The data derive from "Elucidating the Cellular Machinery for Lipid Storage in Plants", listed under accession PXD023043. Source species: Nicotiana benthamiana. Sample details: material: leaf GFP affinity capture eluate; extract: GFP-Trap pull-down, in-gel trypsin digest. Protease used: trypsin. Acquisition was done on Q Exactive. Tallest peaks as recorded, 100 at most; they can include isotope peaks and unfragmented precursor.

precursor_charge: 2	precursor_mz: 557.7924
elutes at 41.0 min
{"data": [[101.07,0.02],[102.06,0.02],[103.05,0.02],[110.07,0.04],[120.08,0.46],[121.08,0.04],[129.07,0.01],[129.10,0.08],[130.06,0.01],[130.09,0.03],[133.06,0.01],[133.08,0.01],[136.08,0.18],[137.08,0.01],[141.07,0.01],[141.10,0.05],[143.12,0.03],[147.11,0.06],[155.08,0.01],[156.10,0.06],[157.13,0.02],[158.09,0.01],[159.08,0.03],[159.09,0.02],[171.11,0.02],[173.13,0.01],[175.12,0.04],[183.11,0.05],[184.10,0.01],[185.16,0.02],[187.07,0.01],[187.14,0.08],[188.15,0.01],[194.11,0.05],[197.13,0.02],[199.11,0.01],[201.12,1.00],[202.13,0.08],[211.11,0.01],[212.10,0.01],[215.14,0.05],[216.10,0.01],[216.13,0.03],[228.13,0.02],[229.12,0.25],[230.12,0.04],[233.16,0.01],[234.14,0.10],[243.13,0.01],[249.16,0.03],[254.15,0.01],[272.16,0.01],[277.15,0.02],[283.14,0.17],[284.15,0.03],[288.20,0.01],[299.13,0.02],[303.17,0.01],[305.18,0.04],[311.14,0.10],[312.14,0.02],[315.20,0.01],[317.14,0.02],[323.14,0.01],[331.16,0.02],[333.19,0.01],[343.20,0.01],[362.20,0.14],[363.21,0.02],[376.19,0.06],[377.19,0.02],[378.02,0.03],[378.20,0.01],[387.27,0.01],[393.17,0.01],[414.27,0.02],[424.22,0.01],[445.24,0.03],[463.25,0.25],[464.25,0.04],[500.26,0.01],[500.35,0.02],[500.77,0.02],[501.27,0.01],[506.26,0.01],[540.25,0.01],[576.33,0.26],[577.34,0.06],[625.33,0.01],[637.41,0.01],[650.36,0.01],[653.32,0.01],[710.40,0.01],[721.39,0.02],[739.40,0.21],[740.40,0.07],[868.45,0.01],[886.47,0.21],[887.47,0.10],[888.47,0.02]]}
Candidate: DIFYITGASK (almost certain, 99%)
PTMs: none
Formula: C52H79N11O16
Error: -0.3 ppm
Bond coverage: 8 of 9
Neutral mass: 1113.570 Da
Residues whose order the peaks leave open: D1-I2
Labelled peaks: GA-CO internal (101.07) | immonium F (120.08) | immonium F iso1 (121.08) | GA internal (129.07) | y1-H2O+ (129.10) | y1-NH3+ (130.09) | immonium Y (136.08) | immonium Y iso1 (137.08) | TG-H2O internal (141.07) | y1+ (147.11) | TG internal (159.08) | IT-CO internal (187.14) | IT-CO internal iso1 (188.15) | IT-H2O internal (197.13) | a2+ (201.12) | a2+ iso1 (202.13) | b2-H2O+ (211.11) | IT internal (215.14) | GAS internal (216.10) | y2-H2O+ (216.13) | b2+ (229.12) | y2+ (234.14) | YI-CO internal (249.16) | ITG-H2O internal (254.15) | ITG internal (272.16) | YI internal (277.15) | FY-CO internal (283.14) | FY-CO internal iso1 (284.15) | y3+ (305.18) | FY internal (311.14) | FY internal iso1 (312.14) | TGAS internal (317.14) | ITGA internal (343.20) | y4+ (362.20) | y4+ iso1 (363.21) | b3+ (376.19) | YIT internal (378.20) | IFY internal (424.22) | y5-H2O+ (445.24) | y5+ (463.25) | y5+ iso1 (464.25) | y6+ (576.33) | y6+ iso1 (577.34) | y7-H2O+ (721.39) | y7+ (739.40) | y7+ iso1 (740.40) | y8-H2O+ (868.45) | y8+ (886.47) | y8+ iso1 (887.47) | y8+ iso2 (888.47)